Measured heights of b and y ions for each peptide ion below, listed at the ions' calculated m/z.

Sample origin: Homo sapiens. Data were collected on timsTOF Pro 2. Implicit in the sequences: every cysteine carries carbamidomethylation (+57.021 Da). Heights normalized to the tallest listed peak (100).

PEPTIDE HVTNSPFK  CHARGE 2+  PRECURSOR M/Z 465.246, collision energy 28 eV
(792.43,100%) <y7>
(539.26,92%) <b5>
(391.23,53%) <y3>
(693.36,41%) <y6>
(478.27,25%) <y4>
(294.18,18%) <y2>
(237.13,17%) <b2>
(452.23,16%) <b4>
(592.31,16%) <y5>
(783.38,9%) <b7>
(636.31,4%) <b6>

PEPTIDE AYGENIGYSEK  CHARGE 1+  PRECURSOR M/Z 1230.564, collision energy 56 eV
(583.27,100%) <y5>
(810.40,53%) <y7>
(996.46,47%) <y9>
(648.30,46%) <b6>
(535.21,36%) <b5>
(526.25,34%) <y4>
(868.38,32%) <b8>
(696.36,31%) <y6>
(1084.46,29%) <b10>
(705.32,26%) <b7>
(939.44,26%) <y8>

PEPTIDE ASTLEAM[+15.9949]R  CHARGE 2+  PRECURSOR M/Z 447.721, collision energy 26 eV
(573.29,100%) <b6>
(393.19,70%) <y3>
(635.32,49%) <y5>
(736.37,40%) <y6>
(720.32,34%) <b7>
(522.23,23%) <y4>

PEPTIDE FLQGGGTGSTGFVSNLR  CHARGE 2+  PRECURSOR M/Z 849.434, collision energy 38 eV
(1309.65,100%) <y14>
(1037.54,82%) <y10>
(805.38,69%) <b9>
(489.28,60%) <y4>
(288.20,56%) <y2>
(389.22,56%) <b3>
(588.35,56%) <y5>
(446.24,49%) <b4>
(661.33,48%) <b7>
(718.35,46%) <b8>
(503.26,45%) <b5>
(1209.59,45%) <b13>
(560.28,40%) <b6>
(792.44,40%) <y7>
(1195.61,39%) <y12>
(1437.71,39%) <y15>
(906.43,36%) <b10>
(1252.63,30%) <y13>
(1110.52,27%) <b12>
(735.41,22%) <y6>
(893.48,18%) <y8>
(963.45,10%) <b11>
(1138.59,10%) <y11>
(1296.62,9%) <b14>